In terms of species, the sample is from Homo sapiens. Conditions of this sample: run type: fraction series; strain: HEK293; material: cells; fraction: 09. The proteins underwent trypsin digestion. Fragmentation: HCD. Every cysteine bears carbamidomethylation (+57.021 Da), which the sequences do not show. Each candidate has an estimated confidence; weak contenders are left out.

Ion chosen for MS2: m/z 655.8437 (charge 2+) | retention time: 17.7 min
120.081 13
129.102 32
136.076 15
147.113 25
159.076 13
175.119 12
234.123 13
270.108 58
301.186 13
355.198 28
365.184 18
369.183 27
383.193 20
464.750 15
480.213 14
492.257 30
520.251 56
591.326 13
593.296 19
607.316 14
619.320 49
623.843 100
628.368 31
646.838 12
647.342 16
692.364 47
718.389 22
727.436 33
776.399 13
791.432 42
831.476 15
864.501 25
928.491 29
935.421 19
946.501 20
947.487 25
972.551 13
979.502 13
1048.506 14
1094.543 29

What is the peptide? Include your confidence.
PGDLHVVLDM[+15.9949]AK
Estimated probability: 99%

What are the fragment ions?
y1-H2O	129.102
y1	147.113
b3	270.108
y3-CH4SO	301.186
a4	355.198
y3	365.184
b4	383.193
y8^2	464.750
y4	480.213
a5	492.257
b5	520.251
a6	591.326
y5	593.296
y11^2	607.316
b6	619.320
precursor-CH4SO^2	623.843
y6-CH4SO	628.368
precursor-H2O^2	646.838
precursor-H2O^2 isotope	647.342
y6	692.364
b7	718.389
y7-CH4SO	727.436
y7	791.432
b8	831.476
y8	928.491
b9	946.501